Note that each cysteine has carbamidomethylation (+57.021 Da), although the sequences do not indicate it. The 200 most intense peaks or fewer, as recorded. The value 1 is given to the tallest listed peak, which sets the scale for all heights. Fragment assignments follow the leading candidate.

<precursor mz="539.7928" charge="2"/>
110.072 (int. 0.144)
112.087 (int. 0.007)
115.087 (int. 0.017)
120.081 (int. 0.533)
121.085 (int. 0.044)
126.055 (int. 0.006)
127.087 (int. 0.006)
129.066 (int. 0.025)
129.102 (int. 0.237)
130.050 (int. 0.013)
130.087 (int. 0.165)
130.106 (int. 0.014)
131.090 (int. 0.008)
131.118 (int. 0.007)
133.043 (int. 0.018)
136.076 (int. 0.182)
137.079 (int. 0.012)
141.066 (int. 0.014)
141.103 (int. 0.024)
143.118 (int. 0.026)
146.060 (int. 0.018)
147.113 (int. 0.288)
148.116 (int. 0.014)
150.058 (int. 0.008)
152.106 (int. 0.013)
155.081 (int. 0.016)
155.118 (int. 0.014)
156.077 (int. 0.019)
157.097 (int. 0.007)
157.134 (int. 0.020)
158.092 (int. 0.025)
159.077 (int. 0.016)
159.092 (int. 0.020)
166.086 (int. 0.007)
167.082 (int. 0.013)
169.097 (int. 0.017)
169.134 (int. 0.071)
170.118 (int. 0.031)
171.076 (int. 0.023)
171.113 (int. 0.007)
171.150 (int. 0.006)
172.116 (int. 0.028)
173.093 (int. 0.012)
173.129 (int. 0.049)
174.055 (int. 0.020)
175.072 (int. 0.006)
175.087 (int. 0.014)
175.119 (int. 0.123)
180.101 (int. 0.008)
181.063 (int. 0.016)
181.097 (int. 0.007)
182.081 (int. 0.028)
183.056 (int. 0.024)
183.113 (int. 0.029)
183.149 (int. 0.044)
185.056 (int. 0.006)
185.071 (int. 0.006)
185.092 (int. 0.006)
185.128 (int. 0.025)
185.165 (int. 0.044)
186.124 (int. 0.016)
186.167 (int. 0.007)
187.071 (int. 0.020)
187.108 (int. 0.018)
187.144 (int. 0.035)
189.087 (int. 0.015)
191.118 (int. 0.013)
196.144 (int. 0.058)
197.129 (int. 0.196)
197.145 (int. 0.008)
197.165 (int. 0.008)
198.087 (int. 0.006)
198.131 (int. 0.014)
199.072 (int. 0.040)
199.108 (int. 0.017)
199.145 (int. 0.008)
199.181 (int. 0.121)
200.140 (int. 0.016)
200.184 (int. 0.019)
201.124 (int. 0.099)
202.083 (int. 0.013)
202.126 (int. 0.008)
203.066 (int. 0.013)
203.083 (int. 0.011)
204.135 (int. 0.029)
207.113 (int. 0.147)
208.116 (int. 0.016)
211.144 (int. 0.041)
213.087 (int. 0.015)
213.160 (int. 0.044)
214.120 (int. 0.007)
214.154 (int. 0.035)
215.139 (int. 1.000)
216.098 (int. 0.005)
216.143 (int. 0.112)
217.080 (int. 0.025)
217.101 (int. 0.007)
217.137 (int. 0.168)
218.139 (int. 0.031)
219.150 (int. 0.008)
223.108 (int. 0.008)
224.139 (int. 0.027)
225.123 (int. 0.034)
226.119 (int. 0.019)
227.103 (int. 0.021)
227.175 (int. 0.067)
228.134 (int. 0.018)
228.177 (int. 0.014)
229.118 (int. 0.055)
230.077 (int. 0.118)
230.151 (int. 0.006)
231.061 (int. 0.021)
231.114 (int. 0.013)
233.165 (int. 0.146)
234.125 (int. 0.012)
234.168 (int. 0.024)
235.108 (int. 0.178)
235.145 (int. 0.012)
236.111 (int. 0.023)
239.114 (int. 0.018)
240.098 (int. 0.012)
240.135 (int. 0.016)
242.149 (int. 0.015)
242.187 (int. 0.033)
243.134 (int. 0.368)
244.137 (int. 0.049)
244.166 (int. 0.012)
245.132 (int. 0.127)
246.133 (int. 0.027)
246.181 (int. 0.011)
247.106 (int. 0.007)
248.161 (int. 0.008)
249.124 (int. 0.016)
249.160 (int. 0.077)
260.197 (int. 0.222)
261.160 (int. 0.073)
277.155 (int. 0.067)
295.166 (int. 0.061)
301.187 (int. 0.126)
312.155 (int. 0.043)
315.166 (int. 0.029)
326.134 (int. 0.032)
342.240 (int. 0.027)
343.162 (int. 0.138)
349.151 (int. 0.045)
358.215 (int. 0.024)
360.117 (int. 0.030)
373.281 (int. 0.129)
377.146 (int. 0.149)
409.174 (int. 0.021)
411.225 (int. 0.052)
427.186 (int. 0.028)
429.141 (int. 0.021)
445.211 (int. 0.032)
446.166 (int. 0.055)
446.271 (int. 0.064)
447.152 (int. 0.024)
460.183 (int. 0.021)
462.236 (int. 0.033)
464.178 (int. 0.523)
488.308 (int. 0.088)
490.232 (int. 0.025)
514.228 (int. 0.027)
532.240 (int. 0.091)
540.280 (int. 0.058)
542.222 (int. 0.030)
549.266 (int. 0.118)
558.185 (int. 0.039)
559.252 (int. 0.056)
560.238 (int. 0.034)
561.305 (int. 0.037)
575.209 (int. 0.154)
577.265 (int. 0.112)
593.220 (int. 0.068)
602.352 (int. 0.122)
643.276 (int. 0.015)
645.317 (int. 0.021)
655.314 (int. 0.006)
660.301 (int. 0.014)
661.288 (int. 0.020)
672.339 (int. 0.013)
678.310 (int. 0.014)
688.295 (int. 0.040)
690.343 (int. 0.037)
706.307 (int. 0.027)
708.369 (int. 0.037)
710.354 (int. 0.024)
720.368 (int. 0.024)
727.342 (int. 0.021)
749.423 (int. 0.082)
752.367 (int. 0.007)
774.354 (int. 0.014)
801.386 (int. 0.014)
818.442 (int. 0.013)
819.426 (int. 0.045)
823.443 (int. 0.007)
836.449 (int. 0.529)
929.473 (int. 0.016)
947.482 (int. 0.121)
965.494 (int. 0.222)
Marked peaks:
y1 +K	147.113
y2 +L	260.197
y3 +I	373.281
y4 +D	488.308
y5 +N	602.352
y6 +F	749.423
y7 +S	836.449
y8 +E	965.494
b2 +IE	243.134
b6	706.307
y1-H2O	129.102
y1-NH3	130.087
y2-H2O	242.187
y7-H2O	818.442
y7-NH3	819.426
y8-H2O	947.482
b2-H2O	225.123
b3-H2O	312.155
b6-H2O	688.295
a2	215.139
a6	678.310
int. ES-CO	189.087
int. ES-H2O	199.072
int. IL-CO	199.181
int. DI-CO	201.124
int. ND-CO	202.083
int. SF-CO	207.113
int. ES	217.080
int. IL	227.175
int. DI	229.118
int. ND	230.077
int. SF	235.108
int. NDI	343.162
int. SFN	349.151
int. FND	377.146
int. SFND	464.178
int. FNDI	490.232
imm. F	120.081
imm. F isotope	121.085
y1-H2O isotope	130.106
y1-NH3 isotope	131.090
y1 isotope	148.116
int. IL-CO isotope	200.184
int. DI-CO isotope	202.126
int. SF-CO isotope	208.116
a2 isotope	216.143
int. IL isotope	228.177
int. SF isotope	236.111
b2 isotope	244.137
First choice: IESFNDILK, 0.99
Theoretical neutral mass: 1077.5706 Da
Precursor mass error: +0.4 ppm
Backbone bonds with an ion: 8 of 8
From protein: RNA helicase (LOC118272803, A0A9R0D9H1)
Location: 505-513
Precursor neutral mass: 1077.571 Da
Residues whose order the peaks leave open: none

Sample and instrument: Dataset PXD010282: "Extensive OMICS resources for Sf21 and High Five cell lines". The study's record names Spodoptera frugiperda and Trichoplusia ni. Sample details: strain: Sf21; material: cells; extract: tryptic peptides, high pH reversed-phase prefractionated; method: MaxQuant Andromeda peak list, HCD FTMS. Enzyme: trypsin. Multiply charged fragments may be listed at their singly charged m/z, since the data were charge-deconvoluted.